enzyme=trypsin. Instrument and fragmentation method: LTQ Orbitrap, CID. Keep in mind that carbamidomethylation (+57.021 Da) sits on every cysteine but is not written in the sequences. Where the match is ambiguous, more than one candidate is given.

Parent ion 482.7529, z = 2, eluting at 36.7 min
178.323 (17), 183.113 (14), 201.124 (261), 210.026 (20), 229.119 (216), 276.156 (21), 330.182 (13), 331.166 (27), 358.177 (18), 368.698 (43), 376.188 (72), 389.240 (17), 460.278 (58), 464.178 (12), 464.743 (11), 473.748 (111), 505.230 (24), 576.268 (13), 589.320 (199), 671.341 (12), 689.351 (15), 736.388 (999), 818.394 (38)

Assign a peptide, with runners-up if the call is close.
DLFEAIEK (99%)

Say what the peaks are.
201.124: a2, 229.119: b2, 276.156: y2, 358.177: b3-H2O, 368.698: y6++, 376.188: b3, 389.240: y3, 460.278: y4, 473.748: precursor-H2O++, 505.230: b4, 576.268: b5, 589.320: y5, 671.341: b6-H2O, 689.351: b6, 736.388: y6, 818.394: b7

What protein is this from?
Catalase-like protein (katB, Q9L4S2), residues 245 to 252; number of other genes with the same peptide: 15.